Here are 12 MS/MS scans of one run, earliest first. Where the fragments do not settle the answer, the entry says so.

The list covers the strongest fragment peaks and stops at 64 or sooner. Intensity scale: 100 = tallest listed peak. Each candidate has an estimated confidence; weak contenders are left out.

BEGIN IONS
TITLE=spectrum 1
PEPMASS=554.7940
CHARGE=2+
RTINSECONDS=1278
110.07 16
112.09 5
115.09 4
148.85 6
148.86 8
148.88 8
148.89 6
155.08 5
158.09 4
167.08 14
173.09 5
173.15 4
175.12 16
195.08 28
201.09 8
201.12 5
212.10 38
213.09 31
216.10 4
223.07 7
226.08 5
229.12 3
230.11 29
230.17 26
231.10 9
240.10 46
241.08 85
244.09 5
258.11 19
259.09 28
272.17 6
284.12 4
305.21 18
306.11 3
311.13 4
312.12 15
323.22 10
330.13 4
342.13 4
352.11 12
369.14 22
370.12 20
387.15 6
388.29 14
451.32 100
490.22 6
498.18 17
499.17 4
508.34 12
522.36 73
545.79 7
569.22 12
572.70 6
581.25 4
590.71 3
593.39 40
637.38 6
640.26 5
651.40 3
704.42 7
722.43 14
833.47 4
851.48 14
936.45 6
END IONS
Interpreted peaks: 173.09 EA-CO internal | 201.09 EA internal | 230.11 a2 | 231.10 EE-CO internal | 240.10 b2-H2O | 241.08 b2-NH3 | 258.11 b2 | 259.09 EE internal | 305.21 tag ion | 312.12 EEA-H2O internal | 330.13 EEA internal | 369.14 b3-H2O | 370.12 b3-NH3 | 387.15 b3 | 451.32 y1 | 498.18 b4-H2O | 499.17 b4-NH3 | 522.36 y2 | 545.79 prec-H2O^2+ | 569.22 b5-H2O | 593.39 y3 | 640.26 b6-H2O | 704.42 y4-H2O | 722.43 y4 | 833.47 y5-H2O | 851.48 y5
Sequences that fit:
- QEEEAAK(+304.21) - almost certain
Mods: a TMTpro tag on K7
Theoretical neutral mass: 1107.5733 Da
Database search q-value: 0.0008

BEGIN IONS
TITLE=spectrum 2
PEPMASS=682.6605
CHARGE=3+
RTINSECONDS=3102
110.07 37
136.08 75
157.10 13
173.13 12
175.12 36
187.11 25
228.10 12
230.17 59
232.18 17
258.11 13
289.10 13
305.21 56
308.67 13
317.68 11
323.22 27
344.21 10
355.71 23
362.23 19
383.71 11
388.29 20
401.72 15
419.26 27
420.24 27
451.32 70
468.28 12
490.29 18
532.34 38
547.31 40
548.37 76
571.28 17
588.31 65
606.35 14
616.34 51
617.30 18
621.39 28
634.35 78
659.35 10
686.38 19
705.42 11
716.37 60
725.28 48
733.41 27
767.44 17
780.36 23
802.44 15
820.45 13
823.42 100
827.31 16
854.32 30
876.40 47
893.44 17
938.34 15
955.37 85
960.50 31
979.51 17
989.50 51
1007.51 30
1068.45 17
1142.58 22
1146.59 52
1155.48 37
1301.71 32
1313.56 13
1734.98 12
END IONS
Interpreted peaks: 305.21 tag ion | 362.23 b1 | 490.29 b2 | 547.31 b3 | 606.35 a4 | 616.34 b4-H2O | 634.35 b4 | 705.42 a5 | 725.28 y6 | 733.41 b5 | 802.44 b6-H2O | 820.45 b6 | 854.32 y7 | 938.34 y8-NH3 | 955.37 y8 | 960.50 b8-H2O | 1068.45 y9 | 1155.48 y10 | 1313.56 y12
Sequences that fit:
- (+304.21)-GQGSVSASITEGQQNEQ and a sodium ion in place of a proton (+21.982 Da), position not fixed by the fragments - highly likely

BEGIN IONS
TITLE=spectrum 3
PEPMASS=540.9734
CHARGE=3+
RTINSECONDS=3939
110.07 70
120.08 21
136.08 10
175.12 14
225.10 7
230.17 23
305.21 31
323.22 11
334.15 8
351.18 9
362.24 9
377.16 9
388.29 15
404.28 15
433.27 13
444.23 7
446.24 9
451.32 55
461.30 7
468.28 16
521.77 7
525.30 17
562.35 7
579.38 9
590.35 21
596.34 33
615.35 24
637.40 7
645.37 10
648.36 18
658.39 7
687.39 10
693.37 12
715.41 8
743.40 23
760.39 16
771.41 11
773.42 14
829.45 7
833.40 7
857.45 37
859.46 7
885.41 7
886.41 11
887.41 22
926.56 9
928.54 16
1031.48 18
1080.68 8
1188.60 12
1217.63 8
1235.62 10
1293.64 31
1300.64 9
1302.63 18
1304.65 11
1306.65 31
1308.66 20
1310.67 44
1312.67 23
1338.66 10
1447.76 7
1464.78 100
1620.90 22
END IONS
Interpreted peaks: 175.12 y1 | 305.21 tag ion | 433.27 b1 | 645.37 y5 | 648.36 b3 | 760.39 y6 | 859.46 y7
Sequences that fit:
- (+304.21)-QSQLVDTLQQR as its M+1 isotope - more likely than not

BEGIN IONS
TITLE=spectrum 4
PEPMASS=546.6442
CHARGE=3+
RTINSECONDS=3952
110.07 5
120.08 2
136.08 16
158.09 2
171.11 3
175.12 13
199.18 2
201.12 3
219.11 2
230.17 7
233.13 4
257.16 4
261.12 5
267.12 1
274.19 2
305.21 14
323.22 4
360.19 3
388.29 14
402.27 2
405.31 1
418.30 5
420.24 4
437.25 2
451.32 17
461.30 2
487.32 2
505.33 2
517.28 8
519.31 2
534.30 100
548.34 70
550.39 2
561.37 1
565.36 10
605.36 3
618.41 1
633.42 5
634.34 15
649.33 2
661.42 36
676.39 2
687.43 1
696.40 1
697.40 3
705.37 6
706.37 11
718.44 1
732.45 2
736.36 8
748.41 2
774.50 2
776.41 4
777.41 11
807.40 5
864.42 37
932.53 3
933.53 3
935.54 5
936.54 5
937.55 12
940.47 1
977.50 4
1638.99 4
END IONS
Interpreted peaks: 136.08 immonium Y | 158.09 y1-NH3 | 171.11 LG internal | 175.12 y1 | 233.13 PY-CO internal | 257.16 y2-NH3 | 261.12 PY internal | 274.19 y2 | 305.21 tag ion | 360.19 PYV internal | 405.31 a1 | 437.25 y3 | 517.28 y4-NH3 | 534.30 y4 | 548.34 b2 | 633.42 a3 | 649.33 y5 | 661.42 b3 | 736.36 y6 | 774.50 b4 | 807.40 y7 | 864.42 y8 | 977.50 y9
Sequences that fit:
- K(+304.21)DILGASDPYVR - highly likely
Mods: a TMTpro tag on K1
Theoretical neutral mass: 1636.9109 Da
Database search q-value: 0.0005

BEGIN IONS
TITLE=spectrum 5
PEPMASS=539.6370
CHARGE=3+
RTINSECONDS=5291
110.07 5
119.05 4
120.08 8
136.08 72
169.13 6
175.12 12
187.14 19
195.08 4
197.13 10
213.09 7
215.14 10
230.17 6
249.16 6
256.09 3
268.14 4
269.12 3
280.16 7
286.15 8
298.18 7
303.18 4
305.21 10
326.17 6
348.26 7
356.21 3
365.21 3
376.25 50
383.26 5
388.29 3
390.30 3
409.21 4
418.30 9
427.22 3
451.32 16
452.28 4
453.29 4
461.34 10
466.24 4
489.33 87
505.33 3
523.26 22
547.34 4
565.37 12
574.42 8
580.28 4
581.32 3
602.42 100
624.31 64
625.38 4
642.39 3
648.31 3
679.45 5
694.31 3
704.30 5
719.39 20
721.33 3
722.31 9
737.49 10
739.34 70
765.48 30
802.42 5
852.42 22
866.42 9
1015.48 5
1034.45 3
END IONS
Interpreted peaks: 136.08 immonium Y | 175.12 y1 | 286.15 y2-NH3 | 303.18 y2 | 305.21 tag ion | 348.26 a1 | 376.25 b1 | 461.34 a2 | 466.24 y3 | 489.33 b2 | 523.26 y4 | 574.42 a3 | 602.42 b3 | 624.31 y5 | 721.33 y6-H2O | 722.31 y6-NH3 | 737.49 a4 | 739.34 y6 | 765.48 b4 | 852.42 y7 | 1015.48 y8
Sequences that fit:
- (+304.21)-AILYLN(+0.98)TGYQR - almost certain
Mods: a TMTpro tag on the N-terminus and deamidation on N6
Theoretical neutral mass: 1615.8894 Da
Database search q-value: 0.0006

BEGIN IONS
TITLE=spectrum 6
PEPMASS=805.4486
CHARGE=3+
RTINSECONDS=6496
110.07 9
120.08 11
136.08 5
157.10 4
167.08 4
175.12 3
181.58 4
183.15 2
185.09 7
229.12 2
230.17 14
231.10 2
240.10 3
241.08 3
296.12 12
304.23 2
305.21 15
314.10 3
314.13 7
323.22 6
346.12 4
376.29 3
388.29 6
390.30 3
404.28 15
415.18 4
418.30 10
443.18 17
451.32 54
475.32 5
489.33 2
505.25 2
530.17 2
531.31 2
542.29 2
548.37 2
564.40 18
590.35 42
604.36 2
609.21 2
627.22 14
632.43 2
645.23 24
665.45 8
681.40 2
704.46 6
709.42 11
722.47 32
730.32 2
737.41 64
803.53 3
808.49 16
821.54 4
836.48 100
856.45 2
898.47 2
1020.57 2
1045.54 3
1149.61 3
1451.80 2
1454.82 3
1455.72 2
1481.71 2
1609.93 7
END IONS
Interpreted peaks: 120.08 immonium F | 157.10 VG internal | 167.08 PS-H2O internal | 185.09 PS internal | 229.12 DL internal | 296.12 PSE-H2O internal | 305.21 tag ion | 314.13 PSE internal | 346.12 SEE internal | 376.29 a1 | 404.28 b1 | 443.18 PSEE internal | 451.32 y1 | 475.32 b2 | 564.40 y2 | 590.35 b3 | 645.23 PSEESD internal | 665.45 y3 | 704.46 y4-H2O | 709.42 a4 | 722.47 y4 | 737.41 b4 | 803.53 y5-H2O | 808.49 a5 | 821.54 y5 | 836.48 b5 | 1020.57 b7 | 1149.61 b8
Sequences that fit:
- (+304.21)-VADFVPSEESDLVGTLK(+304.21) - almost certain
Mods: a TMTpro tag on the N-terminus and a TMTpro tag on K17
Theoretical neutral mass: 2413.3238 Da
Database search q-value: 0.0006

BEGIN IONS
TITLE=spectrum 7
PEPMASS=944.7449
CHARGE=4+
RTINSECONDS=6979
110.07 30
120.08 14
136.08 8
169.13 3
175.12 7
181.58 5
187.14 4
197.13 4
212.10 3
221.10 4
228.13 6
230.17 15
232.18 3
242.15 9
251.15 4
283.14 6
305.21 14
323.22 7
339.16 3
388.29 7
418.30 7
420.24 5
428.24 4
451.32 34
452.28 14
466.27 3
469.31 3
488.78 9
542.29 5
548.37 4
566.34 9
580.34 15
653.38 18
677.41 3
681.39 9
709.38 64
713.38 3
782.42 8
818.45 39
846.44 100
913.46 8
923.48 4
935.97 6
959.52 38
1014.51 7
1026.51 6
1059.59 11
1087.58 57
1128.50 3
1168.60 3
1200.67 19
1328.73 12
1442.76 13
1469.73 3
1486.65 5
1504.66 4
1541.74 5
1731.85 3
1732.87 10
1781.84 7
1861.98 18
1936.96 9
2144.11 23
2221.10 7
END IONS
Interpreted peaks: no assignments
Sequences that fit: unidentified

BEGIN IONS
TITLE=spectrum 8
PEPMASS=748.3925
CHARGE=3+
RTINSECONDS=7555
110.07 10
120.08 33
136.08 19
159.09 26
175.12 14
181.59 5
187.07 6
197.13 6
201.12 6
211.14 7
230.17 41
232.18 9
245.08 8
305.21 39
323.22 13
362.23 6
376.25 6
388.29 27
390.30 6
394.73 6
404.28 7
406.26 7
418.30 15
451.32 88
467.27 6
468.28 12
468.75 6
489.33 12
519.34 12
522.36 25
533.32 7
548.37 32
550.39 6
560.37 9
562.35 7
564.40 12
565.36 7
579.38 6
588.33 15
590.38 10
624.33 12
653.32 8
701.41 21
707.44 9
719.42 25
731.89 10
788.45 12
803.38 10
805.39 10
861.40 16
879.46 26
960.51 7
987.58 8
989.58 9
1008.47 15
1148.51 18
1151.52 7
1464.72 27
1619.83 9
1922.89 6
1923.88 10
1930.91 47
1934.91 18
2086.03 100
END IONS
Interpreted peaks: 120.08 immonium F | 305.21 tag ion | 362.23 b1 | 451.32 y1 | 565.36 y2 | 624.33 b3 | 960.51 y5 | 1619.83 y11
Sequences that fit:
- (+304.21)-GFDVFNALDLMENK(+304.21) with a sodium ion in place of a proton (+21.982 Da) (unlocalised) - less likely

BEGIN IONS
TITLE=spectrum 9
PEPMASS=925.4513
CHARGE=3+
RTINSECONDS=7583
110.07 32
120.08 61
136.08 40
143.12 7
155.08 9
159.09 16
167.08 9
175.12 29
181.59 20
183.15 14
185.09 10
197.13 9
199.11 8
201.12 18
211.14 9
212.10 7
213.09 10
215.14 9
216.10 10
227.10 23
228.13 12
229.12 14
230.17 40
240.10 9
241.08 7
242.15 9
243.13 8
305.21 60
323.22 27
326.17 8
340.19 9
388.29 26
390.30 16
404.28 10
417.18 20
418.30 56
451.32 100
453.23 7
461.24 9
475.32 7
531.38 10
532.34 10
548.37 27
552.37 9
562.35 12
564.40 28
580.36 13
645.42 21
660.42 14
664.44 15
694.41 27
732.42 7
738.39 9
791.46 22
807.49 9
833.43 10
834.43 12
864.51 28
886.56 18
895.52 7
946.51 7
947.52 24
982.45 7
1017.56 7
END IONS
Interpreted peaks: 120.08 immonium F | 159.09 immonium W | 175.12 y1 | 228.13 GLG internal | 305.21 tag ion | 390.30 a1 | 418.30 b1 | 694.41 b3 | 738.39 y5 | 807.49 b4 | 864.51 b5
Sequences that fit:
- (+304.21)-IFELGLGDDDGNLEEDFITW(+15.99)R - less likely

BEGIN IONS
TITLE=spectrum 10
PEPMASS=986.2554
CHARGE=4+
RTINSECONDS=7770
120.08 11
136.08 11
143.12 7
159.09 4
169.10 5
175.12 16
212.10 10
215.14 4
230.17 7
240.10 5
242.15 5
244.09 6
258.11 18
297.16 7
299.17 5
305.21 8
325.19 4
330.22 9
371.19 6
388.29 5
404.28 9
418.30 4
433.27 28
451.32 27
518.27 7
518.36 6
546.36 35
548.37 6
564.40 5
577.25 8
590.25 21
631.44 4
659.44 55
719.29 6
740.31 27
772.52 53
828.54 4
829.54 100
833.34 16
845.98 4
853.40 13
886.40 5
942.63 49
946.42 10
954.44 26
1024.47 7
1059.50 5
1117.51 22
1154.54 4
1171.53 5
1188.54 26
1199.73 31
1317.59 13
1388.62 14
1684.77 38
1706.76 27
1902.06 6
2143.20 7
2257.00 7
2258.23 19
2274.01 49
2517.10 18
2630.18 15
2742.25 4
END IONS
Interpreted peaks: 136.08 immonium Y | 169.10 PA internal | 175.12 y1 | 212.10 PN internal | 215.14 TI internal | 240.10 QE-H2O internal | 242.15 IQ internal | 244.09 QD internal | 258.11 QE internal | 297.16 PAQ internal | 299.17 GIQ internal | 305.21 tag ion | 325.19 PNI internal | 371.19 IQE internal | 433.27 b1 | 518.36 a2 | 546.36 b2 | 577.25 y4 | 631.44 a3 | 659.44 b3 | 740.31 y5 | 772.52 b4 | 829.54 b5 | 853.40 y6 | 942.63 b6 | 954.44 y7 | 1117.51 y8 | 1188.54 y9 | 1199.73 b8 | 1317.59 y10 | 1388.62 y11 | 1684.77 y14 | 1902.06 b14 | 2143.20 b16 | 2258.23 b17 | 2517.10 y21 | 2630.18 y22
Sequences that fit:
- (+304.21)-QILLGIQELLNEPNIQDPAQAEAYTIYC(+57.02)QNR with a sodium ion in place of a proton (+21.982 Da); the site is not settled - highly likely

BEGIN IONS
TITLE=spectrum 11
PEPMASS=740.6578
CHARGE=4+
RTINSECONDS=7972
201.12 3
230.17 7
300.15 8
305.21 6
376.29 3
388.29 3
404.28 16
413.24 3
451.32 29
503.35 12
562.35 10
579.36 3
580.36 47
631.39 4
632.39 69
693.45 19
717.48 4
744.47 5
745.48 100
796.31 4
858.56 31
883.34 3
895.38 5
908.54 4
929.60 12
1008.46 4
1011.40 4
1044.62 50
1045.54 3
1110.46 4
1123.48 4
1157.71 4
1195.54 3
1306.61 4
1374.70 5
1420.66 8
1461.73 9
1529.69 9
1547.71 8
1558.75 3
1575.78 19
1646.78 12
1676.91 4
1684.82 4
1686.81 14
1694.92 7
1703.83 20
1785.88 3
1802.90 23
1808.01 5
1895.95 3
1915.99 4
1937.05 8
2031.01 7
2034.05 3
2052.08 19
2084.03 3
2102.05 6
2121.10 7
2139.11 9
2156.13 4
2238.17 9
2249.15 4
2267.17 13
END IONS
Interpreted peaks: no assignments
Sequences that fit: no reliable match

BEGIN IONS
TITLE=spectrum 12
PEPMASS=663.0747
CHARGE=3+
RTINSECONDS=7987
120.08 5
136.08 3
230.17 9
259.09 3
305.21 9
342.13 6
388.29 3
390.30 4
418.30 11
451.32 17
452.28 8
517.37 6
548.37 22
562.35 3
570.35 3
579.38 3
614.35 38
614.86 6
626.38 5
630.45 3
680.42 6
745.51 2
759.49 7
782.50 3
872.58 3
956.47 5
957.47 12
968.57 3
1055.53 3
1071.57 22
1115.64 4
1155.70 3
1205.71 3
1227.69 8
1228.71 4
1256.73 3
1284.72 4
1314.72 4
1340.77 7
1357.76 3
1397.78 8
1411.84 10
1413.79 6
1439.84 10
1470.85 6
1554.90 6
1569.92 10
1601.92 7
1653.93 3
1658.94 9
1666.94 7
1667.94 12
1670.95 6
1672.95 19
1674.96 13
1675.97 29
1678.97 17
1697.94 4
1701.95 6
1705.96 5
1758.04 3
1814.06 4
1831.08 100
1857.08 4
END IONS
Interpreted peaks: 120.08 immonium F | 305.21 tag ion | 390.30 a1 | 418.30 b1 | 451.32 y1 | 517.37 b2 | 548.37 y2 | 614.86 y8^2+ | 630.45 b3 | 759.49 b4 | 872.58 b5 | 968.57 y6 | 1115.64 y7 | 1227.69 b8 | 1340.77 b9 | 1357.76 y9 | 1411.84 a10 | 1439.84 b10 | 1470.85 y10 | 1569.92 y11
Sequences that fit:
- (+304.21)-IVLELFADIVPK(+304.21) with a sodium ion in place of a proton (+21.982 Da); the site is not settled - highly likely

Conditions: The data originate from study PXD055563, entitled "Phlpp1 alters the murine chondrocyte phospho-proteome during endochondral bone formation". The sample under study is from Mus musculus. Recorded for this sample: material: chondrocytes; extract: total protein (unenriched); fraction: 12. The proteins were cleaved with trypsin. Spectrometer: Orbitrap Fusion Lumos.